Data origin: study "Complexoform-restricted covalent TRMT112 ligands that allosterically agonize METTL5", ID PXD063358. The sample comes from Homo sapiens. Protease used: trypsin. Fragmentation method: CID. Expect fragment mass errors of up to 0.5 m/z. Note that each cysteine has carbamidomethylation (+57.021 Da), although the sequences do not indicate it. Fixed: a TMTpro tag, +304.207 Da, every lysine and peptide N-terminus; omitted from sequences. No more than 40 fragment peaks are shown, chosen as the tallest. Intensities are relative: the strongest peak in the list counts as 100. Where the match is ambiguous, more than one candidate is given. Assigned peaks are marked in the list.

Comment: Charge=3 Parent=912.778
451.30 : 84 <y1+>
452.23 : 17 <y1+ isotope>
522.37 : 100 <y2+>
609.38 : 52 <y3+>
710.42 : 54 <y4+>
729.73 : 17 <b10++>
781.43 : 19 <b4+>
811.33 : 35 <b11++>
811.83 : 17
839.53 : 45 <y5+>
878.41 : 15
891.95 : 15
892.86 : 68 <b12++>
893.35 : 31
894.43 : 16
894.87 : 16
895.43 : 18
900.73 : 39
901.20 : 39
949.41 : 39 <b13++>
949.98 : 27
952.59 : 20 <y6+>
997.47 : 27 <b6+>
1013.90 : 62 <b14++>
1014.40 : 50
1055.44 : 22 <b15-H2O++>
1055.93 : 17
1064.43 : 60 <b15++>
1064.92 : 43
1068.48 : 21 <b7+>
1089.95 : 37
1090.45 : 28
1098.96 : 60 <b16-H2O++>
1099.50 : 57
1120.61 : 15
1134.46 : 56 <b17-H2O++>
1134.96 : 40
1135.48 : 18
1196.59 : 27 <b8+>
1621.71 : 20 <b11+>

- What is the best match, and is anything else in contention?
  AEEFSEAQDM[+15.9949]YYLETSAK
Estimated confidence: firm, 99%
Next best: nothing close

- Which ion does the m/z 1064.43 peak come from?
  m/z 1064.43 is identified as b15++, representing the first 15 residues (AEEFSEAQDMYYLET), charge 2+.

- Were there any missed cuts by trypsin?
  No, none.